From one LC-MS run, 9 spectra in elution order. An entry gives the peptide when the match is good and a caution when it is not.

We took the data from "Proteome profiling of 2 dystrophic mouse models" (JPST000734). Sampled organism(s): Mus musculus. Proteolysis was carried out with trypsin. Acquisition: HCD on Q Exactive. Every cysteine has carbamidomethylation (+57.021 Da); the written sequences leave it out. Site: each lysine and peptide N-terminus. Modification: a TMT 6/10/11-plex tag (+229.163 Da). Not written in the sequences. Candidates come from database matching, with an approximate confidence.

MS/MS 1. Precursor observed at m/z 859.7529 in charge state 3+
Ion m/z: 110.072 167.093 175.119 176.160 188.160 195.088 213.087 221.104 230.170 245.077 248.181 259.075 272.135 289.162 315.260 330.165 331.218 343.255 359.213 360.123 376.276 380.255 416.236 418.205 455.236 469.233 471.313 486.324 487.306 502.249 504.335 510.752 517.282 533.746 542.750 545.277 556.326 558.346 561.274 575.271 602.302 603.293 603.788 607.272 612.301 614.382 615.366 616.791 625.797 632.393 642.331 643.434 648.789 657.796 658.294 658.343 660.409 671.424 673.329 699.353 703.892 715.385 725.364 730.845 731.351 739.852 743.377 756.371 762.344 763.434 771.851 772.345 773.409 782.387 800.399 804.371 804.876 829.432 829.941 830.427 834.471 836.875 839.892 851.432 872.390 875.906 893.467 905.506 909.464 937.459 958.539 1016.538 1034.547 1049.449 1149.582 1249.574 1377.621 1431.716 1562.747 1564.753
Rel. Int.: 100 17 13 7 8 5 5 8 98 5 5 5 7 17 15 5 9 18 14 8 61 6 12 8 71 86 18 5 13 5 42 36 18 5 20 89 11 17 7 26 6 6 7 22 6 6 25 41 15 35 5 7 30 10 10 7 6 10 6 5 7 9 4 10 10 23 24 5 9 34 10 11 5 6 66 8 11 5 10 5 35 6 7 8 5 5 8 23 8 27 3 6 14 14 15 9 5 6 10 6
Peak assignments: y1 at 376.276; y2 at 504.335; y3 at 632.393; y4 at 763.434; y5 at 834.471; y6 at 905.506; y7 at 1034.547; y8 at 1149.582; b1 at 359.213; b2 at 416.236; b3 at 545.277; b4 at 642.331; b5 at 743.377; b6 at 800.399; b7 at 937.459; b7(2+) at 469.233; b8(2+) at 542.750; b9(2+) at 607.272; b10(2+) at 657.796; b12(2+) at 771.851; y2-18 at 486.324; y2-17 at 487.306; y3-18 at 614.382; y3-17 at 615.366; y7-18 at 1016.538; b5-18 at 725.364; b6-18 at 782.387; b8-18(2+) at 533.746; b10-18(2+) at 648.789; a1 at 331.218; a3 at 517.282; a5 at 715.385; a7 at 909.464; int(GH-28) at 167.093; int(GH) at 195.088; int(DE) at 245.077; int(TLD) at 330.165; imm H at 110.072; tag ion at 230.170; b10(2+) isotope at 658.294
Top candidate: EGEPTGHM[Oxidation]ETLDEAAMQQK at M+1, probability 0.99
Molecular formula: C101[13C]8H176N26[15N]2O39S2

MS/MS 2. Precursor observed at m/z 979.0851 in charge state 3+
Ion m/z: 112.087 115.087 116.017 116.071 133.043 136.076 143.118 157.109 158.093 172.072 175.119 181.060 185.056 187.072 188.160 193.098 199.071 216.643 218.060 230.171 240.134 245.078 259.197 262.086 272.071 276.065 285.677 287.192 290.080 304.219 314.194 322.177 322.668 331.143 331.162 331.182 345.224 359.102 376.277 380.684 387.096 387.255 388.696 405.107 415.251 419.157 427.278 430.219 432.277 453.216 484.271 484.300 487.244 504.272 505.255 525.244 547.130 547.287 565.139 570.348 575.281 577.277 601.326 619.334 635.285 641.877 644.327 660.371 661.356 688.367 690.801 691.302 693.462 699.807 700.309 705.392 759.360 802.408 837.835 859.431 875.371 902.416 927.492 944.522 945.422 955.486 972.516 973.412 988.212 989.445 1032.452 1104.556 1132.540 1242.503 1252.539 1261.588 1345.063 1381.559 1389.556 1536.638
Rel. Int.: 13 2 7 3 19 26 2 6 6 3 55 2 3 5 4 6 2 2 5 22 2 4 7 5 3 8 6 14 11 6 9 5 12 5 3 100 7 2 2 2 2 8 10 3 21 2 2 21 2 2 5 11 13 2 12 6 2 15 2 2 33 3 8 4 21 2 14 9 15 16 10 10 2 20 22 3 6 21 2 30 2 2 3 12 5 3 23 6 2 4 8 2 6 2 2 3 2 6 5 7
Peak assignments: y1 at 175.119; y5 at 661.356; y5(2+) at 331.182; y6(2+) at 388.696; y7(2+) at 453.216; y9(2+) at 525.244; y11(2+) at 635.285; y12(2+) at 699.807; b1 at 287.192; b2 at 415.251; b3 at 575.281; b4 at 688.367; b5 at 802.408; b6 at 859.431; b7 at 972.516; b8 at 1132.540; b9 at 1261.588; b11 at 1536.638; y1-18 at 157.109; y1-17 at 158.093; y2-17 at 314.194; y3-17 at 427.278; y4-17 at 484.300; y5-17 at 644.327; y5-17(2+) at 322.668; y6-17 at 759.360; y8-17 at 945.422; y9-17 at 1032.452; y11-17 at 1252.539; y12-18(2+) at 690.801; b7-17 at 955.486; a1 at 259.197; a2 at 387.255; a3 at 547.287; a4 at 660.371; a7 at 944.522; a8 at 1104.556; int(NG) at 172.072; int(EG) at 187.072; int(CG) at 218.060; int(DE) at 245.078; int(CE-28) at 262.086; int(CE-18) at 272.071; int(CD) at 276.065; int(CE) at 290.080; int(GLC) at 331.143; int(ECD-18) at 387.096; int(ECD) at 405.107; int(CGIR) at 487.244; int(CECD) at 565.139; imm R-17 at 112.087; imm C(cam) at 133.043; imm Y at 136.076; tag ion at 230.171; y12-18(2+) isotope at 691.302; y12(2+) isotope at 700.309
Top candidate: GQCLNGLCECDEGYSGEDCGIRR at M+1, probability 0.99
Molecular formula: C112[13C]4H185N36[15N]O44S4

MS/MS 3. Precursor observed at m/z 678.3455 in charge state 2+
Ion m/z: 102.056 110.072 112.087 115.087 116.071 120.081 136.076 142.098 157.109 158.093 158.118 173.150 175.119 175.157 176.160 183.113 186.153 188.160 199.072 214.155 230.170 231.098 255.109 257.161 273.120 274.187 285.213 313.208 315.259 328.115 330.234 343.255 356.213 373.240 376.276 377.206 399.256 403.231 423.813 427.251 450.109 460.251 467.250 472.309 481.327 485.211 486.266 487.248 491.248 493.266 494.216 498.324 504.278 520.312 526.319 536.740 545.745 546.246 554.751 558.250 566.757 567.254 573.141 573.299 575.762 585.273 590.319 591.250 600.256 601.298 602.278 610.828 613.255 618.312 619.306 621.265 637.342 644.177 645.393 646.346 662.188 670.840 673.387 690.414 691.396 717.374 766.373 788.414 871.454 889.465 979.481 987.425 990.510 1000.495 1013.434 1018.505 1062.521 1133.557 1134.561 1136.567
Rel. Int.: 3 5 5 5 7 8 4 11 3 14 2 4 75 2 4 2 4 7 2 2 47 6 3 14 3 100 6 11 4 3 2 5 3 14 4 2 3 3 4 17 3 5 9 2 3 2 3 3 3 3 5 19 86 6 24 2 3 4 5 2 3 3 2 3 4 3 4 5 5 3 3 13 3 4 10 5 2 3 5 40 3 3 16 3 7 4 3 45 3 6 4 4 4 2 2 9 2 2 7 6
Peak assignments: y1 at 175.119; y2 at 274.187; y3 at 403.231; y4 at 504.278; y5 at 619.306; y6 at 766.373; y8 at 979.481; b1 at 377.206; b2 at 491.248; b3 at 590.319; y1-18 at 157.109; y1-17 at 158.093; y2-17 at 257.161; y4-18 at 486.266; y4-17 at 487.248; y5-18 at 601.298; y5-17 at 602.278; b2-64 at 427.251; b3-64 at 526.319; b4-64 at 673.387; b5-64 at 788.414; b6-64 at 889.465; b7-64 at 1018.505; prec-64(2+) at 646.346; imm E at 102.056; imm R-17 at 112.087; imm F at 120.081; tag ion at 230.170
Top candidate: M[Oxidation]NVFN[Deamidated]TEVR, probability 0.99
Molecular formula: C55[13C]4H95N14[15N]O19S

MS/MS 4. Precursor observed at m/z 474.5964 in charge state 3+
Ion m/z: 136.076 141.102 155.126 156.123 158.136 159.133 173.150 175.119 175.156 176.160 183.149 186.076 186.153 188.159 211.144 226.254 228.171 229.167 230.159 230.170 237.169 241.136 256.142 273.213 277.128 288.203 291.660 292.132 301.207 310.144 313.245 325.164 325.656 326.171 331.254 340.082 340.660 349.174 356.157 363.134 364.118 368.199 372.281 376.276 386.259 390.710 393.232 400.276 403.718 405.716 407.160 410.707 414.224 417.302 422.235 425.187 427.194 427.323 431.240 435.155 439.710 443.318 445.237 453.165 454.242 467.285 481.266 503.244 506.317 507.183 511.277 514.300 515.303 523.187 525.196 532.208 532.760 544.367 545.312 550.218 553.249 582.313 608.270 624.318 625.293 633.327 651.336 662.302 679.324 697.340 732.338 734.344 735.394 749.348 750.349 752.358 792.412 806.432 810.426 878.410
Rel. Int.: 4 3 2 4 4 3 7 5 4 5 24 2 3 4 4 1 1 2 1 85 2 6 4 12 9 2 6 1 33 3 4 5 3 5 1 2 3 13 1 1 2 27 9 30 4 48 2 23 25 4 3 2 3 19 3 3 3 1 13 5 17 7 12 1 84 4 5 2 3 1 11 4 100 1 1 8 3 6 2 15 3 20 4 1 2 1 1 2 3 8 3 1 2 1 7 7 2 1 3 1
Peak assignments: y1 at 376.276; y2(2+) at 237.169; y3 at 544.367; y4 at 697.340; y4(2+) at 349.174; y5 at 810.426; y5(2+) at 405.716; y6(2+) at 454.242; b1 at 301.207; b2 at 400.276; b3 at 515.303; b6 at 878.410; y4-18 at 679.324; y4-17(2+) at 340.660; y5-18 at 792.412; y6-18(2+) at 445.237; y7-17(2+) at 503.244; a1 at 273.213; a2 at 372.281; int(DPI) at 326.171; int(PID[Cation:Ca]) at 364.118; int(PID[Cation:Ca]A) at 435.155; int(PID[Cation:Ca]AP) at 532.208; tag ion at 230.170
Top candidate: AVDPIDAPK and a calcium ion in place of two protons (+37.947 Da), position not fixed by the fragments, probability 0.90

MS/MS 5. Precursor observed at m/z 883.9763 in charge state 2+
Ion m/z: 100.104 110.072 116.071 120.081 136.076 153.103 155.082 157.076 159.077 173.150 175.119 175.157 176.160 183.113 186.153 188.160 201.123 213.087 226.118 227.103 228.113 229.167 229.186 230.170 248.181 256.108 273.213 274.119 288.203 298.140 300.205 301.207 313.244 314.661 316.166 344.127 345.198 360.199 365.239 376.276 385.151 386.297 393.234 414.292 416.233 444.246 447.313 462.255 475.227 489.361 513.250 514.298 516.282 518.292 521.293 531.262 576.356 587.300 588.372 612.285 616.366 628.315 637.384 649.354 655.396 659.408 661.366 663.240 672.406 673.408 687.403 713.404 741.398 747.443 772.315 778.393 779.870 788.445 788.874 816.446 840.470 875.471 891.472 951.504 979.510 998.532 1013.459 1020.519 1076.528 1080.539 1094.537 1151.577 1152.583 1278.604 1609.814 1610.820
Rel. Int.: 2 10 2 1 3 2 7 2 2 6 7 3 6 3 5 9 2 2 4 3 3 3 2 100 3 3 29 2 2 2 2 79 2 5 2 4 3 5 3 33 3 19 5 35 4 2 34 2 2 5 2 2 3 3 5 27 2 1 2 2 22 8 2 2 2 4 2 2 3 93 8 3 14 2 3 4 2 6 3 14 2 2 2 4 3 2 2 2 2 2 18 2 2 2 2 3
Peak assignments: y1 at 376.276; y2 at 447.313; y3 at 576.356; y4 at 673.408; y6 at 951.504; y7 at 1080.539; y8 at 1151.577; b1 at 301.207; b2 at 414.292; b3 at 616.366; b4 at 687.403; b5 at 816.446; b6 at 979.510; b7 at 1094.537; y4-18 at 655.396; b7-18 at 1076.528; a1 at 273.213; a2 at 386.297; a3 at 588.372; a4 at 659.408; int(DP) at 213.087; int(PE) at 227.103; int(W[Oxidation]A) at 274.119; int(PEA) at 298.140; int(IW[Oxidation]) at 316.166; imm Y at 136.076; tag ion at 230.170; y8 isotope at 1152.583
Top candidate: AIW[Oxidation]AEYDPEAK, probability 0.90
Molecular formula: C76[13C]8H125N15[15N]2O24

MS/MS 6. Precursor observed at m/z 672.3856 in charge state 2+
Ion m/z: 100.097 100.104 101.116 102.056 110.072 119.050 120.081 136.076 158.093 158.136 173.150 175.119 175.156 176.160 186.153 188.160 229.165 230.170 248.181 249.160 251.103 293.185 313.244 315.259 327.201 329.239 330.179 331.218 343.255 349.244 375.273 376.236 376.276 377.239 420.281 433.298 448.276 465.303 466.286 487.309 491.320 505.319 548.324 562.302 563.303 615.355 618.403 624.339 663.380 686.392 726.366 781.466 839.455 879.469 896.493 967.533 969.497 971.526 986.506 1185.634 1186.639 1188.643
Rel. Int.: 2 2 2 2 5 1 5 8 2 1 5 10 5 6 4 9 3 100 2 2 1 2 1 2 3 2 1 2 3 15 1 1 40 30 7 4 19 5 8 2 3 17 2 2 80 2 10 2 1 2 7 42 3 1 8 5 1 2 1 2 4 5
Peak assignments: y1 at 376.276; y2 at 505.319; y3 at 618.403; y4 at 781.466; y5 at 896.493; y6 at 967.533; b1 at 377.239; b2 at 448.276; b3 at 563.303; b4 at 726.366; b5 at 839.455; y2-18 at 487.309; y5-17 at 879.469; a1 at 349.244; a2 at 420.281; prec-18(2+) at 663.380; imm E at 102.056; imm F at 120.081; imm Y at 136.076; tag ion at 230.170
Top candidate: FAN[Deamidated]YIEK, probability 0.99
Molecular formula: C58[13C]8H100N10[15N]2O17

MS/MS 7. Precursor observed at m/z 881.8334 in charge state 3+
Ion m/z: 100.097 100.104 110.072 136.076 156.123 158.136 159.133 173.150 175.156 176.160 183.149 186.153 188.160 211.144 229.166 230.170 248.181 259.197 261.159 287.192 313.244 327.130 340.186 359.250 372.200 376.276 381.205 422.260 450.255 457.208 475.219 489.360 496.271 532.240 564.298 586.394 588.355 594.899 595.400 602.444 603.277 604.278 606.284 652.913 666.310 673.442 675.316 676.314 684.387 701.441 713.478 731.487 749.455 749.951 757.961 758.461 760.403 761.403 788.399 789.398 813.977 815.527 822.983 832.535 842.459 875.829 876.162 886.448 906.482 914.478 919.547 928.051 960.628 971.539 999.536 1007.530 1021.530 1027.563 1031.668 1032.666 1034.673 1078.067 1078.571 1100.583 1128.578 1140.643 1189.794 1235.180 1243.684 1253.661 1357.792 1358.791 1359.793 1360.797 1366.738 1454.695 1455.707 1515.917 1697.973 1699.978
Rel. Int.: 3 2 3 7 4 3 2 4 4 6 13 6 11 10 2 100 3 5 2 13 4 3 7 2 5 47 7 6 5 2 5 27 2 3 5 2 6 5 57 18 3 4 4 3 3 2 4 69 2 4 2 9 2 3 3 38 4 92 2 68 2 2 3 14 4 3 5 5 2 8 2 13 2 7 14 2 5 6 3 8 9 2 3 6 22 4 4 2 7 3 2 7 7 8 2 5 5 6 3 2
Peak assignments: y1 at 376.276; y2 at 489.360; y3 at 602.444; y4 at 731.487; y5 at 832.535; y6 at 1189.794; y6(2+) at 595.400; y7(2+) at 652.913; y9 at 1515.917; y9(2+) at 758.461; y10(2+) at 822.983; y12(2+) at 928.051; b1 at 287.192; b2 at 450.255; b4 at 676.314; b5 at 789.398; b6 at 886.448; b7 at 999.536; b8 at 1128.578; b11 at 1454.695; b12(2+) at 906.482; b14(2+) at 1021.530; b15(2+) at 1078.067; y1-17 at 359.250; y4-18 at 713.478; y6-18(2+) at 586.394; y9-18(2+) at 749.455; y9-17(2+) at 749.951; y10-18(2+) at 813.977; a1 at 259.197; a2 at 422.260; a5 at 761.403; a7 at 971.539; a8 at 1100.583; prec-18(3+) at 875.829; prec-17(3+) at 876.162; int(IP-28) at 183.149; int(IP) at 211.144; int(PND) at 327.130; int(EIP) at 340.186; int(KTE) at 588.355; int(PLEPND) at 666.310; int(PNDK) at 684.387; int(KTEI) at 701.441; int(PNDKTE) at 914.478; imm Y at 136.076; tag ion at 230.170; b15(2+) isotope at 1078.571; b11 isotope at 1455.707
Top candidate: GYD[Dehydrated]EIPLEPNDKTEILK, probability 0.80; or GYDE[Dehydrated]IPLEPNDKTEILK, probability 0.10
The doubt is over which residue is modified.

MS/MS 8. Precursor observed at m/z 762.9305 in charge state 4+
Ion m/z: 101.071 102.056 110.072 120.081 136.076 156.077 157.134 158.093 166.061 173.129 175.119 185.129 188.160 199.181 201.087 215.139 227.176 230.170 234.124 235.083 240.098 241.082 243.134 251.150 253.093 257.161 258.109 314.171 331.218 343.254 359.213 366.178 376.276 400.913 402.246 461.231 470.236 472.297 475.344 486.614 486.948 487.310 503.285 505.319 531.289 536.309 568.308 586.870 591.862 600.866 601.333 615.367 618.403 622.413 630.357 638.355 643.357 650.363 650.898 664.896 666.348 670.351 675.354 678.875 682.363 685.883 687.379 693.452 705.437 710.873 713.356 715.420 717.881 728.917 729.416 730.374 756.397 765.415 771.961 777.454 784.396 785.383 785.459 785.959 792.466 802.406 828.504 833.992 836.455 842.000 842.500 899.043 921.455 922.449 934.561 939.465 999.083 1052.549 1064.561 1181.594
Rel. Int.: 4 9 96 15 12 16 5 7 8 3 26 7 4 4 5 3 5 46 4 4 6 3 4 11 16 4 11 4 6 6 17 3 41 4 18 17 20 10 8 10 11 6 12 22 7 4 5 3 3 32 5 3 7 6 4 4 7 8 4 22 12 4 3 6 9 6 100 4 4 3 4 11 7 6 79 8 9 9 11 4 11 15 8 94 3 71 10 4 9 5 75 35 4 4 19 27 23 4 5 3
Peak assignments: y1 at 175.119; y3 at 402.246; y4 at 531.289; y5 at 630.357; y6 at 687.379; y7 at 802.406; y8 at 939.465; y8(2+) at 470.236; y9 at 1052.549; y10 at 1181.594; b1 at 359.213; b2 at 472.297; b6(2+) at 600.866; b7(2+) at 664.896; b8(2+) at 729.416; b9(2+) at 785.959; b10(2+) at 842.500; b11(2+) at 899.043; b12(2+) at 934.561; b13(2+) at 999.083; y1-17 at 158.093; y2-17 at 257.161; y6-17 at 670.351; y7-18 at 784.396; y7-17 at 785.383; y8-18 at 921.455; y8-18(2+) at 461.231; b6-18(2+) at 591.862; b10-17(2+) at 833.992; a1 at 331.218; int(LA-28) at 157.134; int(LA) at 185.129; int(LI-28) at 199.181; int(AE) at 201.087; int(IE-28) at 215.139; int(LI) at 227.176; int(QE-18) at 240.098; int(IE) at 243.134; int(IH) at 251.150; int(HN[Deamidated]) at 253.093; int(QE) at 258.109; int(LAE) at 314.171; int(IHN[Deamidated]) at 366.178; int(KQE) at 615.367; imm Q at 101.071; imm E at 102.056; imm H at 110.072; tag ion at 230.170
Top candidate: EIEELKQELILAEIHN[Deamidated]GVEQVR, probability 0.99
Molecular formula: C129[13C]8H228N32[15N]2O43

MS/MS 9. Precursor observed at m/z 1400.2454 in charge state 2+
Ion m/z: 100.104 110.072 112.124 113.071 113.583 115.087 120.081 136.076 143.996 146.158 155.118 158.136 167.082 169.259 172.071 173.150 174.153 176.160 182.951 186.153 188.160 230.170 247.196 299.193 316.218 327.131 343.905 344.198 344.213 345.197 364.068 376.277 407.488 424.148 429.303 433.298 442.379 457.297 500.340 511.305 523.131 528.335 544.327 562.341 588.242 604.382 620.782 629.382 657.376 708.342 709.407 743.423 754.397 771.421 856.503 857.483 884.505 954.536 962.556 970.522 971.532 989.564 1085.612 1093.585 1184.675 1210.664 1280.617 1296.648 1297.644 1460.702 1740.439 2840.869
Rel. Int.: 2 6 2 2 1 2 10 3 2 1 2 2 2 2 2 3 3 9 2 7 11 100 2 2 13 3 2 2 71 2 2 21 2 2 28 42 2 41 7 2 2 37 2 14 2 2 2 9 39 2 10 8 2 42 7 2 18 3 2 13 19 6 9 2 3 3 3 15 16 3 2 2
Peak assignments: y1 at 376.277; y2 at 433.298; y3 at 562.341; y4 at 709.407; y6 at 970.522; y10 at 1460.702; b1 at 344.213; b2 at 457.297; b3 at 528.335; b4 at 657.376; b5 at 771.421; b6 at 884.505; b7 at 971.532; y3-18 at 544.327; b3-17 at 511.305; b5-17 at 754.397; b11-17(2+) at 743.423; a1 at 316.218; a2 at 429.303; a3 at 500.340; a4 at 629.382; imm F at 120.081; imm Y at 136.076; tag ion at 230.170
Top candidate: NLAENISRVLYPN[Deamidated]DNFFEGK, probability 0.50; or NLAENISRVLYPNDNFFEGK at M+1, probability 0.35
Deamidation and a 13C precursor both add about 1 Da.